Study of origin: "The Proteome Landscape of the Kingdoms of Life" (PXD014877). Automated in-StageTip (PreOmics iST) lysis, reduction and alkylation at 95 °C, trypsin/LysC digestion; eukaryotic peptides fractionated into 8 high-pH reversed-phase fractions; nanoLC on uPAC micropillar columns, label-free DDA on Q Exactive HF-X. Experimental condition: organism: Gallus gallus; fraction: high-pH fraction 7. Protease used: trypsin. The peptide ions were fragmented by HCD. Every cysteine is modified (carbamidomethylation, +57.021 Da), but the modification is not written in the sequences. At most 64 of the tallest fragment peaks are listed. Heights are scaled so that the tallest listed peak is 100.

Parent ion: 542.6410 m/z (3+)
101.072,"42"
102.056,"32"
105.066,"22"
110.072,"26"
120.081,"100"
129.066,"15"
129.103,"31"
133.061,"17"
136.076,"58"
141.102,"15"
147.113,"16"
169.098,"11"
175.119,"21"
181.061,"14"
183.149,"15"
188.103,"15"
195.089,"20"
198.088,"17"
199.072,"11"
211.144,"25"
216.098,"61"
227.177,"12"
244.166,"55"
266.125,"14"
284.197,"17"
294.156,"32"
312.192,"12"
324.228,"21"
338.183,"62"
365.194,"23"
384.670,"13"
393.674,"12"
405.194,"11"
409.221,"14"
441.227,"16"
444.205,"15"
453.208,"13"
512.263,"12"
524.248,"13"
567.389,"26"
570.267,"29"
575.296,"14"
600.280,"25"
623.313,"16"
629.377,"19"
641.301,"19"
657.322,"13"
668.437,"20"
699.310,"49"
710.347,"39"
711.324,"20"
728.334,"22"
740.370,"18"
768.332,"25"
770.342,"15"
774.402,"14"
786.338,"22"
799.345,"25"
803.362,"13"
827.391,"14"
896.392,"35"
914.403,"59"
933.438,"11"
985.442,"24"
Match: KAEDVNTSLTPLIPK (good)
Modified residues: none | Formula: C72H124N18O24 | Matched intensity: 16% | Bonds covered: 6 of 14 | Observed mass: 1624.901 Da
Fragment matches: 147.113 [y(1)+]; 244.166 [y(2)+]; 567.389 [y(5)+]; 284.197 [y(5)++]; 668.437 [y(6)+]; 444.205 [b(4)+]; 657.322 [b(6)+]; 129.103 [y(1)-H2O+]; 827.391 [b(8)-H2O+]; 102.056 [imm E]